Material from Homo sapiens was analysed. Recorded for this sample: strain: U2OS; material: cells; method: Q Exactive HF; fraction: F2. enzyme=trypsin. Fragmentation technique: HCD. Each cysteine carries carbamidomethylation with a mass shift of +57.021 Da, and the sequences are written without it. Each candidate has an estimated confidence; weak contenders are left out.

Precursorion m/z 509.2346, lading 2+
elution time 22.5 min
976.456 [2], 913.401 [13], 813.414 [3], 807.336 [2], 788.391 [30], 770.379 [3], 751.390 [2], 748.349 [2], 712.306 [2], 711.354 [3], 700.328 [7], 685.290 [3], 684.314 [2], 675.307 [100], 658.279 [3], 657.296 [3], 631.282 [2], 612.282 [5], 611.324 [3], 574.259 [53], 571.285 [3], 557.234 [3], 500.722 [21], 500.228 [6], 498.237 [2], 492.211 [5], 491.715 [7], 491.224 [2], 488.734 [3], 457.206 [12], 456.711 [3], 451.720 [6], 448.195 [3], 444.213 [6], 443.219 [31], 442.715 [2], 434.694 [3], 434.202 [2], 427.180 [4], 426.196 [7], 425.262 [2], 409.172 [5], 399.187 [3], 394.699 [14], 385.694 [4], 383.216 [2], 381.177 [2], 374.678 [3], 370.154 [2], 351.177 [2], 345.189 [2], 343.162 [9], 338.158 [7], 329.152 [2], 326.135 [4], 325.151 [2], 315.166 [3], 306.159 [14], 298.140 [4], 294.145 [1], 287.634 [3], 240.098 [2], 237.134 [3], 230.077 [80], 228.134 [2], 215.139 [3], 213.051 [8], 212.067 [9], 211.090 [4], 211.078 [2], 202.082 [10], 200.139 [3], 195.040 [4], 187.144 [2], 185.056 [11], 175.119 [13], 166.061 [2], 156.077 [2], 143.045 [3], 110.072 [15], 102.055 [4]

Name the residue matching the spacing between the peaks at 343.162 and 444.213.
The observed gap, 101.051, agrees with the residue mass of threonine (T), 101.048.

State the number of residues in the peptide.
The peptide is 8 residues long.

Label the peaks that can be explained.
y5	675.307
b2	230.077
y4	574.259
y3	443.219
y6	788.391
parent-NH3²⁺	500.722
Imm-H	110.072
y2	306.159
y6²⁺	394.699
y1	175.119
a2	202.082
b2-H2O	212.067
b3	343.162
b2-NH3	213.051
b4-H2O	426.196
y5²⁺	338.158
b4	444.213
parent-H2O²⁺	500.228
y7²⁺	451.720
b4-NH3	427.180
y6-H2O²⁺	385.694
b3-NH3	326.135
y5-NH3	658.279
b5-H2O	557.234
internal-NL-CO	200.139
internal-LT	215.139
a3	315.166
y5-H2O	657.296
y6-H2O	770.379
y4²⁺	287.634
internal-LT-CO	187.144
y7-H2O²⁺	442.715
b6	712.306
a6	684.314
internal-NL	228.134
b3-H2O	325.151
internal-TMH	370.154
y5-H2O²⁺	329.152

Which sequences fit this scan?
{"DNLTMHMR": "99%"}
Probably co-isolated: RTSPEELVNDHAR (3+), giving b3 345.189, y3 383.216, b5 571.285, y5 612.282, b6 700.328, y6 711.354, b7 813.414